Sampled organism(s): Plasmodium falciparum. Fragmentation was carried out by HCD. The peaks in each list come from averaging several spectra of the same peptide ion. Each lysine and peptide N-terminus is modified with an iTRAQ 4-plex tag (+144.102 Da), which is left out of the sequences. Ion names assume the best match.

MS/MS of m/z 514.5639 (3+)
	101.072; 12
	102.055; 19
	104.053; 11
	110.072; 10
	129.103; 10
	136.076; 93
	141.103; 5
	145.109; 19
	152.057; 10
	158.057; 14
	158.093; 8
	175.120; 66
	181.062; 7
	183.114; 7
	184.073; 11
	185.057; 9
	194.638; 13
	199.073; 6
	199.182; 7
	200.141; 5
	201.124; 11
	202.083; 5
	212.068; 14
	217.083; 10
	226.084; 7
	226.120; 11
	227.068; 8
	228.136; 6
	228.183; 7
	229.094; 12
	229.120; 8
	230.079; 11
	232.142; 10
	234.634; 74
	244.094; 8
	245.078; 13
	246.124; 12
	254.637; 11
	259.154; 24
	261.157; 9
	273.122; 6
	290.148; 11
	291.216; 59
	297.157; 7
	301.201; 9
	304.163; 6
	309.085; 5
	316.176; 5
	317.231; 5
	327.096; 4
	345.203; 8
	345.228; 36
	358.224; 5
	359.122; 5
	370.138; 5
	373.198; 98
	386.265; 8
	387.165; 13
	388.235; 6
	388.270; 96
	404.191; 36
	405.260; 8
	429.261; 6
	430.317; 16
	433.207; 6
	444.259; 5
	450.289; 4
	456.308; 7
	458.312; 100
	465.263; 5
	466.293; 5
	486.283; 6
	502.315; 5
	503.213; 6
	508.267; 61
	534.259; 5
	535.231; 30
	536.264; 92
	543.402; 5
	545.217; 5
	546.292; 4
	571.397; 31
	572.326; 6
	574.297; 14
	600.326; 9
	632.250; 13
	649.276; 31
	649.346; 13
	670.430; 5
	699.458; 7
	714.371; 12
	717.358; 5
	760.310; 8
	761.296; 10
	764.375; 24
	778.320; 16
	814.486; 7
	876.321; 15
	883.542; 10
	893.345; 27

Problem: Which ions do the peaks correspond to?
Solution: y1 = 175.120, y2 = 290.148, y3 = 404.191, y4 = 535.231, y5 = 649.276, y6 = 778.320, y7 = 893.345, b1 = 259.154, b2 = 373.198, b3 = 536.264, b4 = 649.346, b5 = 764.375, y1-NH3 = 158.093, y2-NH3 = 273.122, y3-NH3 = 387.165, y5-NH3 = 632.250, y6-H2O = 760.310, y6-NH3 = 761.296, y7-NH3 = 876.321, a2 = 345.203, a3 = 508.267, int(ID-CO) = 201.124, int(ND-CO) = 202.083, int(DE-CO) = 217.083, int(EN-H2O) = 226.084, int(DE-H2O) = 227.068, int(ID) = 229.120, int(ND) = 230.079, int(EN) = 244.094, int(DE) = 245.078, int(DEN) = 359.122, imm(E) = 102.055, imm(M) = 104.053, imm(Y) = 136.076, intact tag = 145.109

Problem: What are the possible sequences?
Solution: NNYIDENMNDR - 0.99